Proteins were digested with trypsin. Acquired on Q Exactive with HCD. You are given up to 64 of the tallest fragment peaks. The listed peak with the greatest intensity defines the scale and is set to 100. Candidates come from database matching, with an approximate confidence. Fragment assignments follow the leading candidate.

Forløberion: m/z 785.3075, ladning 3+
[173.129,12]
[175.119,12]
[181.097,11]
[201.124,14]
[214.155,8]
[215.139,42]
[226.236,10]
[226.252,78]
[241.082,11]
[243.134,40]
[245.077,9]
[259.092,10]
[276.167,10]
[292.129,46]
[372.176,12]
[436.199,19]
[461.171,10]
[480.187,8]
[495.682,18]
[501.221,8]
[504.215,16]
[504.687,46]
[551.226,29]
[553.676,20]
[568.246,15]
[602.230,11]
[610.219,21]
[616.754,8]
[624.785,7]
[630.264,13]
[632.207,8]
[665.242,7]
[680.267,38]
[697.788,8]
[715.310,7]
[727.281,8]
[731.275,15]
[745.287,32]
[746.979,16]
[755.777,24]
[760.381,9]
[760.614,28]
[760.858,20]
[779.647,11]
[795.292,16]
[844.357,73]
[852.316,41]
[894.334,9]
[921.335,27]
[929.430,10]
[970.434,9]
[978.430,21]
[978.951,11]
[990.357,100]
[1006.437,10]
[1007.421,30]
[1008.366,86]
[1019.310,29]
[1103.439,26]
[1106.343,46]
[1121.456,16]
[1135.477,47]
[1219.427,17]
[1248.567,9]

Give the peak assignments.
173.129	IS-28 internal
175.119	y1
201.124	IS internal
215.139	a2
241.082	EE-18 internal
243.134	b2
245.077	ED internal
259.092	EE internal
276.167	y2
292.129	YQ internal
372.176	b3
436.199	y3
461.171	y8-98(2+)
501.221	b4
504.687	y9-98(2+)
551.226	y4
553.676	y9(2+)
610.219	y10(2+)
630.264	b5
665.242	y11-18(2+)
680.267	y5
727.281	b6-18
745.287	b6
755.777	y12(2+)
795.292	y6
844.357	b7
852.316	y7
921.335	y8-98
1007.421	b8
1008.366	y9-98
1019.310	y8
1106.343	y9
1121.456	y10-98
1135.477	b9
1219.427	y10
1248.567	b10

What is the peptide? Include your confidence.
IEEEEDVYQISS(ph)GDEDC(cam)TR
Estimated confidence: 0.99

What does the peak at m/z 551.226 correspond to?
Assignment for m/z 551.226: y4, i.e. the last 4 residues (DCTR), charge 1+.

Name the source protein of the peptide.
Emb|CAB41546.1| (Q9FKR4), residues 160 to 178 (other genes whose proteins hold it: 5).

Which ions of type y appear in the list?
y1, y2, y3, y4, y5, y6, y7, y8, y9, y10 and y12.